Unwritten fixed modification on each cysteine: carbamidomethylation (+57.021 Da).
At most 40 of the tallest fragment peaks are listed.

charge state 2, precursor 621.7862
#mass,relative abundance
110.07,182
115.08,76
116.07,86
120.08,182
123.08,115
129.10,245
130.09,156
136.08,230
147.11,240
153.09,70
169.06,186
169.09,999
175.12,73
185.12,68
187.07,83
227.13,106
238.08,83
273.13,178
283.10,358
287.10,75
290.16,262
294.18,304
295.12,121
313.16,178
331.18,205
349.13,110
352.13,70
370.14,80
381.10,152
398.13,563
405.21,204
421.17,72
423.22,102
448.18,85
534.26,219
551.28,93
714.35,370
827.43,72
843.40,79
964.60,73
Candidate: EGNDLYQEFK (almost certain, 99%)
Modified residues: none
Molecular formula: C55H79N13O20
Precursor error: +1.1 ppm
Bond coverage: 7 of 9
Protein: ATP synthase subunit beta (atpD, Q31KS4)
Labelled peaks: 398.13 -> b4-H2O | 714.35 -> y5 | 283.10 -> b3-H2O | 294.18 -> y2 | 129.10 -> y1-H2O | 147.11 -> y1 | 136.08 -> Imm-Y | 534.26 -> y4-NH3 | 405.21 -> y3-H2O | 169.06 -> b2-H2O | 120.08 -> Imm-F | 130.09 -> y1-NH3 | 423.22 -> y3 | 551.28 -> y4 | 187.07 -> b2 | 287.10 -> internal GND | 827.43 -> y6 | 421.17 -> internal YQE

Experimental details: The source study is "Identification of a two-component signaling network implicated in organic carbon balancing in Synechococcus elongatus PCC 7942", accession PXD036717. The sample was taken from Synechococcus elongatus PCC 7942 = FACHB-805. Sample conditions: strain: PCC 7942; material: cells; genotype: sucrose export strain (CscB-SPS); extract: streptavidin-enriched biotinylated proteins; comparison: ManS-APEX2 bait versus parent strain without fusion. The protein sample was treated with trypsin for digestion. The mass spectrometer used for acquisition was Q Exactive. The peak lists were processed by MaxQuant, which moves fragments of known charge to their 1+ m/z.